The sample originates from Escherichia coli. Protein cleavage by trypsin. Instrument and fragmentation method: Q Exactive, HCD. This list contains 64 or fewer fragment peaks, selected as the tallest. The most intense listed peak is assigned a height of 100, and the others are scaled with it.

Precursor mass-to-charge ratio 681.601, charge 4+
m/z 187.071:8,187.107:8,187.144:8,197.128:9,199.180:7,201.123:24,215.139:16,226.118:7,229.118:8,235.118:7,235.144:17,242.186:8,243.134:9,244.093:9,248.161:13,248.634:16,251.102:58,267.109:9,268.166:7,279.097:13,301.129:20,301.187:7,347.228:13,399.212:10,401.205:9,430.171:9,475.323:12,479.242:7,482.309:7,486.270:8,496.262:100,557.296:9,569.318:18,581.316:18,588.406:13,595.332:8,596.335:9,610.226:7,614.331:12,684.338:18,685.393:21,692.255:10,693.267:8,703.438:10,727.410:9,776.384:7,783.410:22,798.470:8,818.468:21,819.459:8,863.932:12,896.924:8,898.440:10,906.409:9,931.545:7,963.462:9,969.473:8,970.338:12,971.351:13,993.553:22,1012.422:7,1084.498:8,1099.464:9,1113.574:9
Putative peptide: (cam)-KVLESAIANAEHNDGADIDDLKVTK 0.30 or K(cam)VLESAIANAEHNDGADIDDLKVTK 0.05
The fragments leave the site open.
Assigned peaks under the best match: 685.393 b6 | 818.468 y7 | 347.228 y3 | 588.406 y5 | 248.161 y2 | 475.323 y4 | 703.438 y6 | 596.335 b5-H2O | 963.462 y18(2+) | 896.924 b17(2+) | 798.470 b7 | 931.545 y8 | 268.166 b2-NH3